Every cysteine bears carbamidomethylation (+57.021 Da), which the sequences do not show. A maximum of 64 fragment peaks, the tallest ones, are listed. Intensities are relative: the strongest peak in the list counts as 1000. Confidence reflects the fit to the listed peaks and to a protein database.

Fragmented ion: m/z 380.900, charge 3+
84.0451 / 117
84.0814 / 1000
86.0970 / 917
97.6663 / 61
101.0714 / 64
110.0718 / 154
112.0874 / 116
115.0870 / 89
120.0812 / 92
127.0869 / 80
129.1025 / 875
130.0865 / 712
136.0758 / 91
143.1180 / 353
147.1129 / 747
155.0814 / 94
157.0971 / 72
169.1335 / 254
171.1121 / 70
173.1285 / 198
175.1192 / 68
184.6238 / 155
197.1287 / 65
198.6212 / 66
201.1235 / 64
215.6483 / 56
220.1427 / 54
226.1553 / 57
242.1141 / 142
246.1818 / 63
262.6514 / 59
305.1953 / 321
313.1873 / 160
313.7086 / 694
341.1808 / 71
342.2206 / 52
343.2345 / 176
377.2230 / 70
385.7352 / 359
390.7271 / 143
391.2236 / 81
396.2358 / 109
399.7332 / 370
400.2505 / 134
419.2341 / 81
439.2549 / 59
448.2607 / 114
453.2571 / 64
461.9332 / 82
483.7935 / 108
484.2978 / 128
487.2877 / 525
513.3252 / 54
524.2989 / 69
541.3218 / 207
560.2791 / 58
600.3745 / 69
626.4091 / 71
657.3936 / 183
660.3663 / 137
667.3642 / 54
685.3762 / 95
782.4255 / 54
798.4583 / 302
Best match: RKAQGISGPVK [99%]
Intensity explained: 71% | Bonds covered: 6 of 10 | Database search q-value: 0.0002 | Measured neutral mass: 1139.678 Da | Order not shown by the fragments: R1-Q4, S7-G8
Explained peaks:
* 84.08 = imm K-17
* 86.10 = imm L/I
* 129.10 = y1-18
* 147.11 = y1
* 130.09 = y1-17
* 487.29 = y5
* 399.73 = b8^2+
* 143.12 = int GI-28
* 798.46 = b8
* 169.13 = int PV-28
* 541.32 = b5
* 173.13 = int IS-28
* 657.39 = y7
* 343.23 = y3
* 390.73 = b8-18^2+
* 242.11 = int SGP
* 484.30 = b4
* 84.05 = imm Q-17
* 112.09 = imm R-17
* 448.26 = b9^2+
* 483.79 = y10-18^2+
* 155.08 = int GP
* 391.22 = b8-17^2+
* 127.09 = int GP-28
* 341.18 = int SGPV
* 171.11 = int GI
* 600.37 = y6
* 524.30 = b5-17
* 197.13 = int PV
* 201.12 = int IS
* 101.07 = imm Q
* 246.18 = y2
* 439.25 = b9-18^2+
* 262.65 = b5-17^2+
* 513.33 = a5

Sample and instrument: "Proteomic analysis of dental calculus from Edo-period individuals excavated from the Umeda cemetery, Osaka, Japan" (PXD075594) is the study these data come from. The protease used was trypsin. Recorded with HCD fragmentation (instrument: Q Exactive Plus).